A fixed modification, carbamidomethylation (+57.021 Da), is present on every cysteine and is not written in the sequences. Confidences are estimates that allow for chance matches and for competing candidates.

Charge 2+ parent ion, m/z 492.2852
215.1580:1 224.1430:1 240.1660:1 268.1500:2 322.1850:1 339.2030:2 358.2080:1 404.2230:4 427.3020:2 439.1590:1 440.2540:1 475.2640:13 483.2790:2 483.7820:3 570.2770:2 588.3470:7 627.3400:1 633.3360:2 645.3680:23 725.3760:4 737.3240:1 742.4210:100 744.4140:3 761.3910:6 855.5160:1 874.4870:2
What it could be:
1) QLPGIATQR, probability 0.99
Mods: none | Calculated mass: 982.5560 Da | Intensity explained: 81% | Cleavages seen: 5 of 8 | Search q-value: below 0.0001 | Taxon: Flavobacterium johnsoniae | Observed mass: 982.556 Da
What each peak is: {"404.2230": "y(3)", "475.2640": "y(4)", "588.3470": "y(5)", "645.3680": "y(6)", "742.4210": "y(7)", "339.2030": "b(3)", "483.2790": "precursor-H2O^2", "440.2540": "internal PGIAT"}

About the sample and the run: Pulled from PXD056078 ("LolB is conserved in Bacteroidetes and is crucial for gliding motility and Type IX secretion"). The analysed material came from Flavobacterium johnsoniae. Protein cleavage by trypsin. The experiment used timsTOF Pro as its mass spectrometer.